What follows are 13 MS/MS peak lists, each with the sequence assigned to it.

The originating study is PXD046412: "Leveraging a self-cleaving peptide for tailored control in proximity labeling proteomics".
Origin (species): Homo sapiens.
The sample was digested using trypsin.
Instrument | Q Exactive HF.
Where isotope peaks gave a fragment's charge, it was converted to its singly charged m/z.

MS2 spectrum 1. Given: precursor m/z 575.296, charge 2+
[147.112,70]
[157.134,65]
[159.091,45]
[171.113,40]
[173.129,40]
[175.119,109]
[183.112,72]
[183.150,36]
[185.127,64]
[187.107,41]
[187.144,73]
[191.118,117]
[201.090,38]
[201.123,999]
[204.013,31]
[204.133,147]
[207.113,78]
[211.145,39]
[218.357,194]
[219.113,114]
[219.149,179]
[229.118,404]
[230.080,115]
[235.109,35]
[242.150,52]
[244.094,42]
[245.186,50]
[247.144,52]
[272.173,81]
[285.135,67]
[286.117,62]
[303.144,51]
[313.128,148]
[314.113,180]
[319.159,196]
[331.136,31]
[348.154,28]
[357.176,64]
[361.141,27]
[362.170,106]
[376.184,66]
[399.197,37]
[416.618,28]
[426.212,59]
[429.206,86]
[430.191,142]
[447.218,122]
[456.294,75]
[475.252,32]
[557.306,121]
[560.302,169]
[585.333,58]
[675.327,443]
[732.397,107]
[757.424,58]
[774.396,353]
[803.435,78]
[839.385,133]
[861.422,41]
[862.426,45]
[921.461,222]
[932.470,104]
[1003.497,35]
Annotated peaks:
* 147.112 = y1
* 187.107 = y2-17
* 201.123 = a2
* 204.133 = y2
* 219.149 = int. FV-28
* 229.118 = b2
* 242.150 = int. IQ
* 244.094 = int. QD
* 247.144 = int. FV
* 319.159 = y3
* 357.176 = int. DIQ
* 362.170 = int. FVD
* 376.184 = b3
* 429.206 = y4-18
* 430.191 = y4-17
* 447.218 = y4
* 475.252 = b4
* 560.302 = y5
* 675.327 = y6
* 774.396 = y7
* 921.461 = y8
Ranked matches:
  DLFVDIQDGK	99%
Share of listed intensity explained: 57%
Bonds covered: 8 of 9
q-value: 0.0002
Residues whose order the peaks leave open: D1-L2

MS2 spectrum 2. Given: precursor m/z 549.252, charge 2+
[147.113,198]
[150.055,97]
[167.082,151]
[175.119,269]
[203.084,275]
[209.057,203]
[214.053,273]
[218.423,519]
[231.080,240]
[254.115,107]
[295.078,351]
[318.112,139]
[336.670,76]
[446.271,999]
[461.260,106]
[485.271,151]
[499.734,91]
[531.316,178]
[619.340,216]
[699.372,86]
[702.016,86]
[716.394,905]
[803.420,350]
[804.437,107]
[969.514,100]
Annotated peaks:
* 147.113 = y1
* 231.080 = b2-64
* 295.078 = b2
* 318.112 = b3-64
* 619.340 = y6
* 699.372 = y7-17
* 716.394 = y7
* 803.420 = y8
Ranked matches:
  M(+15.99)M(+15.99)SPTGSNLK	90%
Share of listed intensity explained: 40%
Bonds covered: 4 of 9
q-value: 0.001
Residues whose order the peaks leave open: T5-L9

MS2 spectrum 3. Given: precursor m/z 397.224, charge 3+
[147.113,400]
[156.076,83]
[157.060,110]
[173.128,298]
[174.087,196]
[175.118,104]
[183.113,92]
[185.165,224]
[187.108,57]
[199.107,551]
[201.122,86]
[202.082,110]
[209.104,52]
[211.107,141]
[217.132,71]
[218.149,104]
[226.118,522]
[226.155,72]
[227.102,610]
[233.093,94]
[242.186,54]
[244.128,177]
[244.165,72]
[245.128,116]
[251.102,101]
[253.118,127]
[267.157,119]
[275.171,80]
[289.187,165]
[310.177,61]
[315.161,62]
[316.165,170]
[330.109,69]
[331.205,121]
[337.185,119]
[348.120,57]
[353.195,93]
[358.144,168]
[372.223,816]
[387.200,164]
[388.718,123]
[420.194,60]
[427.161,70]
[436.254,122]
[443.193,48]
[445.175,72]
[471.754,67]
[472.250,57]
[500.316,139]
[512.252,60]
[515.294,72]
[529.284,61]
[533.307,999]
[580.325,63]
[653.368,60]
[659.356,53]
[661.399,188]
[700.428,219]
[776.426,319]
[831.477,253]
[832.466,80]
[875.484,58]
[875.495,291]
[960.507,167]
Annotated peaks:
* 147.113 = y1
* 174.087 = a2
* 201.122 = y2-17
* 202.082 = b2
* 218.149 = y2
* 267.157 = y5(2+)
* 289.187 = y3
* 316.165 = int. PFA
* 331.205 = y6(2+)
* 387.200 = int. PFAA
* 388.718 = y7(2+)
* 436.254 = y4
* 533.307 = y5
* 661.399 = y6
* 776.426 = y7
* 875.495 = y8
Ranked matches:
  NSLVDKPFAAK	99%
Share of listed intensity explained: 35%
Bonds covered: 9 of 10
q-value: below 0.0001
Residues whose order the peaks leave open: N1-S2

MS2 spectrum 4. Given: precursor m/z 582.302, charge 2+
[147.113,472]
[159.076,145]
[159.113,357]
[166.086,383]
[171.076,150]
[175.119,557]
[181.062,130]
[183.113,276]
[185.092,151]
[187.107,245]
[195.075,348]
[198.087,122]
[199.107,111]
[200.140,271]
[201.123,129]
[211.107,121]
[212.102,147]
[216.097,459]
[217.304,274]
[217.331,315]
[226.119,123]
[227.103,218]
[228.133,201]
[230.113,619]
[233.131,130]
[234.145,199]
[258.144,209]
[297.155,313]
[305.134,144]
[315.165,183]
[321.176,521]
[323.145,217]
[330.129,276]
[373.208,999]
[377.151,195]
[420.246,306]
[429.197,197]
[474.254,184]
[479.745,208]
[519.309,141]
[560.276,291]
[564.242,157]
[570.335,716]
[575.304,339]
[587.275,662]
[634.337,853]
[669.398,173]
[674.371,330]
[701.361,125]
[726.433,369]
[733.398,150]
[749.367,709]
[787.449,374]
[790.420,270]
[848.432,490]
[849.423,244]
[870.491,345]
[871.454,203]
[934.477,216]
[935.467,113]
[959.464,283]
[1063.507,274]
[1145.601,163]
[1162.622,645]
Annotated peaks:
* 147.113 = y1
* 212.102 = b2-18
* 230.113 = b2
* 258.144 = y2-18
* 373.208 = y3
* 377.151 = b3
* 429.197 = int. TTPE
* 474.254 = y4
* 575.304 = y5
* 674.371 = y6
* 787.449 = y7
* 870.491 = y8-64
* 934.477 = y8
Ranked matches:
  TQM(+15.99)LVTTPEK	99%
Share of listed intensity explained: 24%
Bonds covered: 7 of 9
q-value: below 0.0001
Residues whose order the peaks leave open: T1-Q2, P8-E9

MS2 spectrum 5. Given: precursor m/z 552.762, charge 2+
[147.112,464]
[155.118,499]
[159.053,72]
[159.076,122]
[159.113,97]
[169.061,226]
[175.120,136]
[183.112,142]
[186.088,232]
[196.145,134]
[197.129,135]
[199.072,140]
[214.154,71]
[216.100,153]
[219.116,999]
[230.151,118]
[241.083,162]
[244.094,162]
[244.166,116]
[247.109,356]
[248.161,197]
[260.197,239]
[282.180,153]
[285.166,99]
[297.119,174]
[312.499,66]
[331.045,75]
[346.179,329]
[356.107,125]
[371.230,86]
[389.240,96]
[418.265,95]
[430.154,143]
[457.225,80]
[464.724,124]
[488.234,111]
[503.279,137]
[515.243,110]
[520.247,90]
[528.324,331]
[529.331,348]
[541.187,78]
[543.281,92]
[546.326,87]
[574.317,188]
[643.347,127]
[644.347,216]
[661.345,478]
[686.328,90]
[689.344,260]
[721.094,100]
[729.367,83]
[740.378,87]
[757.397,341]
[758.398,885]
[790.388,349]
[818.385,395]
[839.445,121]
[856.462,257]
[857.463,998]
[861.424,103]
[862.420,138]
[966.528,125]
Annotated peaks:
* 147.112 = y1
* 159.076 = b2
* 260.197 = y2
* 371.230 = y3-18
* 389.240 = y3
* 464.724 = y8-18(2+)
* 503.279 = y4
* 574.317 = y5
* 689.344 = y6
* 818.385 = y7
Ranked matches:
  ASQEDANEIK	99%
Share of listed intensity explained: 16%
Bonds covered: 8 of 9
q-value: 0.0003
Residues whose order the peaks leave open: A1-S2

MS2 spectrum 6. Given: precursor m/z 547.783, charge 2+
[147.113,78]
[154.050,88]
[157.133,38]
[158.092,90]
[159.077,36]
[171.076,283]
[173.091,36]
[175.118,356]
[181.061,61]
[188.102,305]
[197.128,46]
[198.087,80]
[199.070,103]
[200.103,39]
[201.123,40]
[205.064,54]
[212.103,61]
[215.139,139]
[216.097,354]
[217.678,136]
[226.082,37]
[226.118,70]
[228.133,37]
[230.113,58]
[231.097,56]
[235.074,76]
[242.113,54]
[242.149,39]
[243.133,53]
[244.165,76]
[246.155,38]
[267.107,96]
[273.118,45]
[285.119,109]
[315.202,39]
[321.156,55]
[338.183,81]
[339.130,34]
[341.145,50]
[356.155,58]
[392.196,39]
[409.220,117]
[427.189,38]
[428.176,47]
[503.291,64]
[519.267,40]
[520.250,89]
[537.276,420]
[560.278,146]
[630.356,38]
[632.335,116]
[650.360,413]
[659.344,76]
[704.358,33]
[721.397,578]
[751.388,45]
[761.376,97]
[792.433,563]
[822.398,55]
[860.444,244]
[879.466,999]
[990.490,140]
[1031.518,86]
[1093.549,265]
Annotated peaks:
* 158.092 = y1-17
* 159.077 = int. SA
* 175.118 = y1
* 188.102 = a2
* 198.087 = b2-18
* 199.070 = b2-17
* 200.103 = int. QA
* 212.103 = int. SAA-18
* 216.097 = b2
* 230.113 = int. SAA
* 242.149 = int. IQ
* 285.119 = b3-18
* 321.156 = y2-17
* 338.183 = y2
* 356.155 = b4-18
* 392.196 = y3-17
* 409.220 = y3
* 427.189 = b5-18
* 428.176 = b5-17
* 519.267 = y4-18
* 520.250 = y4-17
* 537.276 = y4
* 650.360 = y5
* 721.397 = y6
* 792.433 = y7
* 879.466 = y8
Ranked matches:
  NTSAAIQAYR	99%
Share of listed intensity explained: 62%
Bonds covered: 8 of 9
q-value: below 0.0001
Residues whose order the peaks leave open: N1-T2

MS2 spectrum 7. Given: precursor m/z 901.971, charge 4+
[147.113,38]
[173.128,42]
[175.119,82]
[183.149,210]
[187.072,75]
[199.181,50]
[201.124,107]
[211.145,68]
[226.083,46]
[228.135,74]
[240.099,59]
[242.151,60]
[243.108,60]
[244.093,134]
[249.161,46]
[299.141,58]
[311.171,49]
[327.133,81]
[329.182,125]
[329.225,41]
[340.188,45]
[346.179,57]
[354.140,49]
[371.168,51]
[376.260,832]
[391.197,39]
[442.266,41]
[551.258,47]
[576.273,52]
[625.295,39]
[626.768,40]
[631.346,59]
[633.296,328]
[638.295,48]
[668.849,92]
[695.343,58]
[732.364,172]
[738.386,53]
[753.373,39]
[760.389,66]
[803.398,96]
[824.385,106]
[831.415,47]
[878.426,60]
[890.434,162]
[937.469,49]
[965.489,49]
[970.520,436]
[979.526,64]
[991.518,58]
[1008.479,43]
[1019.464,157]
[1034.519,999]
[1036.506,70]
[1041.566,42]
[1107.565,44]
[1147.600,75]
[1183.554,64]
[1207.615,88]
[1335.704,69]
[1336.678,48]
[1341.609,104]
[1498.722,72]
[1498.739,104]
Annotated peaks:
* 147.113 = y1
* 187.072 = b2
* 226.083 = b3-18
* 244.093 = b3
* 340.188 = int. PIE
* 371.168 = int. NQQ
* 695.343 = y6
* 760.389 = y7-64
* 824.385 = y7
* 831.415 = b15(2+)
* 937.469 = y8
* 965.489 = b10
* 970.520 = y9-64
* 1034.519 = y9
* 1147.600 = y10
* 1207.615 = b12
* 1335.704 = b13
* 1498.739 = b14
Ranked matches:
  GEGILITSHGELQYYLSLLNQQLPIESQM(+15.99)VSK	90%
Share of listed intensity explained: 37%
Bonds covered: 13 of 31
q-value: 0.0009
Residues whose order the peaks leave open: G1-E2, I4-G10, E11-L12, L16-Q22, S27-S31

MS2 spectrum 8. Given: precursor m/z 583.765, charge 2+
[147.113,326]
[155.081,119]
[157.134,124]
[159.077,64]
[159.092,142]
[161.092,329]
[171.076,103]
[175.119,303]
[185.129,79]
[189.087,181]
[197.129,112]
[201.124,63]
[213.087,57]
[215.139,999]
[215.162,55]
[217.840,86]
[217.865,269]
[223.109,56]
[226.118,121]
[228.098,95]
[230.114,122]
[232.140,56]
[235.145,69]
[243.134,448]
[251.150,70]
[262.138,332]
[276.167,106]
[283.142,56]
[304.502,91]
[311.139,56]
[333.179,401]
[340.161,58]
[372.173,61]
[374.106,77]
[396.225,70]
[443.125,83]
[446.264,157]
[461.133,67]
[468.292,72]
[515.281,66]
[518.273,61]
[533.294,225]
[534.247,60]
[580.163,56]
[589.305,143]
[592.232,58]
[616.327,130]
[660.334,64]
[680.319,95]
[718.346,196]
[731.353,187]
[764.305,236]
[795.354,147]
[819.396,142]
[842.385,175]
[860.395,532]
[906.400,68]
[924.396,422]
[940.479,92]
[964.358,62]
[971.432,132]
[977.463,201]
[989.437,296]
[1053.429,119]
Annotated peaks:
* 147.113 = y1
* 215.139 = a2
* 243.134 = b2
* 262.138 = y2
* 333.179 = y3
* 372.173 = b3
* 446.264 = y4
* 515.281 = y5-18
* 533.294 = y5
* 616.327 = y6-64
* 680.319 = y6
* 731.353 = y7-64
* 795.354 = y7
* 860.395 = y8-64
* 906.400 = y8-18
* 924.396 = y8
* 989.437 = y9-64
* 1053.429 = y9
Ranked matches:
  LEEDM(+15.99)SLADK	99%
Share of listed intensity explained: 50%
Bonds covered: 9 of 9
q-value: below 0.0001
Residues whose order the peaks leave open: none

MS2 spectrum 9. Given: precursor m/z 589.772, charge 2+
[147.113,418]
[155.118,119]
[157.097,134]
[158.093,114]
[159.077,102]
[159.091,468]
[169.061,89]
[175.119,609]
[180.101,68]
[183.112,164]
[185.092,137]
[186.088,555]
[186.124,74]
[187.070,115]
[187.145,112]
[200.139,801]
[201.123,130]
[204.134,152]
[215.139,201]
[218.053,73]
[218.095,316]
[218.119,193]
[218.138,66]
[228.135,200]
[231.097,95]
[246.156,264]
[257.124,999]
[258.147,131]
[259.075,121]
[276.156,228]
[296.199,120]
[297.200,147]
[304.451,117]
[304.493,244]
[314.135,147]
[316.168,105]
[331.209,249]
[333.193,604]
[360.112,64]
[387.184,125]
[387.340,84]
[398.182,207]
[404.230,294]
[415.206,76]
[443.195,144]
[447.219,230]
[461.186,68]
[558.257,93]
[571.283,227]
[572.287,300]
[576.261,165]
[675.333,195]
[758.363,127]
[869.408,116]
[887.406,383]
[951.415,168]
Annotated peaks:
* 147.113 = y1
* 186.124 = y2-18
* 200.139 = a2
* 204.134 = y2
* 228.135 = b2
* 447.219 = y5
* 558.257 = y6-18
* 576.261 = y6
* 675.333 = y7
* 951.415 = y9
Ranked matches:
  NIEM(+15.99)VEGGEGK	99%
Share of listed intensity explained: 21%
Bonds covered: 6 of 10
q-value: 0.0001
Residues whose order the peaks leave open: N1-I2, E3-M4, G7-E9

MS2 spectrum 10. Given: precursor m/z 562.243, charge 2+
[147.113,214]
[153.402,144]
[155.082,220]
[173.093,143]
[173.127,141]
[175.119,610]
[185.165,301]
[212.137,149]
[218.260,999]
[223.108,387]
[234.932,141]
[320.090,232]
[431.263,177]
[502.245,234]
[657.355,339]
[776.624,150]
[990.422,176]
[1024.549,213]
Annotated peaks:
* 147.113 = y1
* 320.090 = b3
* 431.263 = y4
* 657.355 = y6
Ranked matches:
  M(+15.99)GDM(+15.99)PEINGK	90%
Share of listed intensity explained: 19%
Bonds covered: 4 of 9
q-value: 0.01
Residues whose order the peaks leave open: M1-D3, P5-E6, I7-G9

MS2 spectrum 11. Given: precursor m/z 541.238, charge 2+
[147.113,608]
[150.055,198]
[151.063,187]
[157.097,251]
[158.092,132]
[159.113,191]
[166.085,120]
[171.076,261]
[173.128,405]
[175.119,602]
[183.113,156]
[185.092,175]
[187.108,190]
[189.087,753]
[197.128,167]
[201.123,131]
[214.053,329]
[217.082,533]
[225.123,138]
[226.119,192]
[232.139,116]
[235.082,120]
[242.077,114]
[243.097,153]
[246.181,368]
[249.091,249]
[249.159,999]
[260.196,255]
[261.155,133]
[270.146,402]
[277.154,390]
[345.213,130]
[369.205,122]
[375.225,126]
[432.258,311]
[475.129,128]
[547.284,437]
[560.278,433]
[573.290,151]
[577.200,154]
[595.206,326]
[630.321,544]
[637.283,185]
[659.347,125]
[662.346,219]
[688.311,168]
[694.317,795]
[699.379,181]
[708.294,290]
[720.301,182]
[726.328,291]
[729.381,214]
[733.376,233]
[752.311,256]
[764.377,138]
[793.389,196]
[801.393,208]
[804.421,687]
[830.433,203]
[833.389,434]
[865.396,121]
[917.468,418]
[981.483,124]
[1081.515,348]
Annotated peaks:
* 147.113 = y1
* 185.092 = b2-64
* 246.181 = y2
* 249.091 = b2
* 720.301 = y6
* 833.389 = y7
Ranked matches:
  TM(+15.99)LDEDDVK	90%
Share of listed intensity explained: 11%
Bonds covered: 4 of 8
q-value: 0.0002
Residues whose order the peaks leave open: T1-M2, D4-D7

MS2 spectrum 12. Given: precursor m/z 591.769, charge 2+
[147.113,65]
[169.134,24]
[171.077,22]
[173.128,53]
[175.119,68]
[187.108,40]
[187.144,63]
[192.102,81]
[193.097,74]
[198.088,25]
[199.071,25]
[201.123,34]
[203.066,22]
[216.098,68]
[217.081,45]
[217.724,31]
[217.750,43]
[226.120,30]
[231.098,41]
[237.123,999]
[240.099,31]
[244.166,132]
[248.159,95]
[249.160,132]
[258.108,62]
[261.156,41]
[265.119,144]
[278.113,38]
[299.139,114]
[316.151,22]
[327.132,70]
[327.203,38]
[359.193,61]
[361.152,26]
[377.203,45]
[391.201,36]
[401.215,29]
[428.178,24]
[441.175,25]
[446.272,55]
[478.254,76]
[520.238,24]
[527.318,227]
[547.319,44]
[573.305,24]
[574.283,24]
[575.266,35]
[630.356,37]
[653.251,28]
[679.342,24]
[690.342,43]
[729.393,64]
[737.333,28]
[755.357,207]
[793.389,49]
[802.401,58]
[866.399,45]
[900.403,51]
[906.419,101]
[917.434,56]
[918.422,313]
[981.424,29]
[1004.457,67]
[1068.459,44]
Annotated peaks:
* 147.113 = y1
* 198.088 = int. NT-18
* 216.098 = int. NT
* 231.098 = int. TE
* 237.123 = a2
* 248.159 = y2
* 265.119 = b2
* 278.113 = int. YN
* 299.139 = int. YY-28
* 327.132 = int. YY
* 359.193 = y3-18
* 377.203 = y3
* 428.178 = b3
* 441.175 = int. YYN
* 478.254 = y4
* 574.283 = y5-18
* 575.266 = y5-17
* 755.357 = y6
* 900.403 = y7-18
* 918.422 = y7
Ranked matches:
  TYYYNTETK	99%
Share of listed intensity explained: 53%
Bonds covered: 6 of 8
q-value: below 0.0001
Residues whose order the peaks leave open: T1-Y2, Y4-N5

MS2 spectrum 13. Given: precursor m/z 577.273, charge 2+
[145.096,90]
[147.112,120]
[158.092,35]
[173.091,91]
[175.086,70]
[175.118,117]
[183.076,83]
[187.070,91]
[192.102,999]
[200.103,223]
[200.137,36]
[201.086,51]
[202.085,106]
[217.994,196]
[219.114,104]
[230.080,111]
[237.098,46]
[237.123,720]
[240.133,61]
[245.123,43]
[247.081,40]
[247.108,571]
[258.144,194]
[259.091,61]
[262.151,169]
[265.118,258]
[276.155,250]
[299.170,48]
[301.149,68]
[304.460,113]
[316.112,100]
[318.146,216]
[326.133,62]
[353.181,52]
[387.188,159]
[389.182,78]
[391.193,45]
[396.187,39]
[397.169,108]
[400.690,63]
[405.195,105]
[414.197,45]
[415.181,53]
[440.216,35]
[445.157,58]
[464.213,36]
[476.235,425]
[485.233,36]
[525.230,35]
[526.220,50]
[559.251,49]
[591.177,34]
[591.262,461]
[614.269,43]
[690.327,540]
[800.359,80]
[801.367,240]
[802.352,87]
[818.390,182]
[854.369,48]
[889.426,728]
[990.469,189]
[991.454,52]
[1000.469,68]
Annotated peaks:
* 145.096 = int. TA-28
* 147.112 = y1
* 173.091 = int. TA
* 183.076 = int. AE-18
* 187.070 = int. DA
* 200.103 = int. AQ
* 201.086 = int. AE
* 237.123 = a2
* 247.108 = b2-18
* 258.144 = y2-18
* 259.091 = int. EE
* 265.118 = b2
* 276.155 = y2
* 299.170 = int. AQV
* 301.149 = int. TAQ
* 316.112 = int. DAE
* 318.146 = b3-18
* 387.188 = y3-18
* 400.690 = y7-18(2+)
* 405.195 = y3
* 414.197 = int. AQVD
* 415.181 = int. VDAE
* 445.157 = int. DAEE
* 464.213 = b4
* 476.235 = y4
* 591.262 = y5
* 690.327 = y6
* 801.367 = y7-17
* 818.390 = y7
* 889.426 = y8
* 990.469 = y9
Ranked matches:
  YTAQVDAEEK	99%
Share of listed intensity explained: 67%
Bonds covered: 9 of 9
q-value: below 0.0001
Residues whose order the peaks leave open: none